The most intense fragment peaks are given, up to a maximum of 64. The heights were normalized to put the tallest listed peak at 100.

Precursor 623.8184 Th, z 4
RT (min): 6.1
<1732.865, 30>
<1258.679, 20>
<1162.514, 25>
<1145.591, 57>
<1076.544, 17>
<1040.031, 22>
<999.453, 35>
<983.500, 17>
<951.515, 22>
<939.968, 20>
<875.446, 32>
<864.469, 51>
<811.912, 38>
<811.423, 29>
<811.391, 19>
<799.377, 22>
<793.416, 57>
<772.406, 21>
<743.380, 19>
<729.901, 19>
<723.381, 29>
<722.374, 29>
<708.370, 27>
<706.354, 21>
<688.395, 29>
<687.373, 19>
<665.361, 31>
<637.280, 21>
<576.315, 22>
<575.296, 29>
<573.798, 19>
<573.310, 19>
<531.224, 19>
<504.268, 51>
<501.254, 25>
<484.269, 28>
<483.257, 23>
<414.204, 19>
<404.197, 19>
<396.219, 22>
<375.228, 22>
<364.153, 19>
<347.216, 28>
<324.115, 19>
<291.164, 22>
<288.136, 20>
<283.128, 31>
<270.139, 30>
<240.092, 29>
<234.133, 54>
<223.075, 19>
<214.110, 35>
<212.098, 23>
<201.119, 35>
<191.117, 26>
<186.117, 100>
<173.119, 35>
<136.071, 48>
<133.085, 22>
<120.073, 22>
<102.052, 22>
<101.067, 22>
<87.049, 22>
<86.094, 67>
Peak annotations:
mz,ion
86.094,imm L/I
364.153,int YEA
396.219,b4-H2O
483.257,b5-H2O
573.310,y9++
665.361,y11++
743.380,b7
793.416,y20+++
811.423,y13++
875.446,y14++
939.968,y15++
951.515,y8
1040.031,y17++
1145.591,y9
1258.679,y10
1732.865,y14-NH3
Best candidate: NVSLSIEQYEAIH[Carbamidomethyl]EAYQILSK (35%)
Measured neutral mass: 2491.244 Da

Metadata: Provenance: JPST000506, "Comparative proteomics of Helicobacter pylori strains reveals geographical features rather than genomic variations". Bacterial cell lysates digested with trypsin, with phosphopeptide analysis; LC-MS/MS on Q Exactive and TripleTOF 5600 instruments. Conditions of this sample: organism: Helicobacter pylori. Enzyme: trypsin.